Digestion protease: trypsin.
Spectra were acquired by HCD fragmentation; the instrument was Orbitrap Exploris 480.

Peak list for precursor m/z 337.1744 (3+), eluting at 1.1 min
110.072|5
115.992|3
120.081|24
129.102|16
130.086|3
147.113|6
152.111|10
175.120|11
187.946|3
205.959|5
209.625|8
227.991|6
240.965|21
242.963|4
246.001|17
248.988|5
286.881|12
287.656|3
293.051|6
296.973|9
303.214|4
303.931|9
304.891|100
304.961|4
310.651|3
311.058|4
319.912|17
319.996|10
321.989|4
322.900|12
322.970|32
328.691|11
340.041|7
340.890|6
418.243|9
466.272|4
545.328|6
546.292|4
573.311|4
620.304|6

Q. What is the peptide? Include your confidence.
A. KFNSDDRK
Match probability: 95%

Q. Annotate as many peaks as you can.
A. 120.081 (immonium F), 129.102 (y1-H2O), 130.086 (y1-NH3), 147.113 (y1), 152.111 (y2^2), 209.625 (y3^2), 303.214 (y2), 310.651 (y5^2), 418.243 (y3), 620.304 (y5)

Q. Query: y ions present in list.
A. y1, y2, y3 and y5.